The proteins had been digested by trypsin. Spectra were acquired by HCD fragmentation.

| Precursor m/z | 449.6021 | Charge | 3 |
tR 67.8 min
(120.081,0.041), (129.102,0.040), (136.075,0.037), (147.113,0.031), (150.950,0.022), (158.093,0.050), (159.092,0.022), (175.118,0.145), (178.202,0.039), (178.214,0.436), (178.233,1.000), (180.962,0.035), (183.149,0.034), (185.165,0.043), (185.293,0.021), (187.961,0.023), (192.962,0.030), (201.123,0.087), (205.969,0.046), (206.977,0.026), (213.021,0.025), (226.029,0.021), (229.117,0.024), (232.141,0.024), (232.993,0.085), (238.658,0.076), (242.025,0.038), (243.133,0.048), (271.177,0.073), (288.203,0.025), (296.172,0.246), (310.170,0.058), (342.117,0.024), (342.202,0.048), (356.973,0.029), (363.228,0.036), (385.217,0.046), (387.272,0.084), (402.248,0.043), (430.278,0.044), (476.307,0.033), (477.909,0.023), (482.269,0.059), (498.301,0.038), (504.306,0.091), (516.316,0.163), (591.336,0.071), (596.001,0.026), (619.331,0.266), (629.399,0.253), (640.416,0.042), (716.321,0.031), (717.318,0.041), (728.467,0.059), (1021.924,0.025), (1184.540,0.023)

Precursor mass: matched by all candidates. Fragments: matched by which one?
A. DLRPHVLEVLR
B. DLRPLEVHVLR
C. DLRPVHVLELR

The answer is DLRPHVLEVLR, option A. Matches (b and y ions) = 11 for A, 6 for B and 6 for C.

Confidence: 99%
Fragment annotation:
* 158.093 = y1-NH3
* 175.118 = y1
* 201.123 = a2
* 229.117 = b2
* 271.177 = y2-NH3
* 288.203 = y2
* 310.170 = b5^2
* 342.202 = internal VLE
* 385.217 = b3
* 387.272 = y3
* 482.269 = b4
* 498.301 = y4-H2O
* 504.306 = internal LRPH
* 516.316 = y4
* 591.336 = a5
* 619.331 = b5
* 629.399 = y5
* 728.467 = y6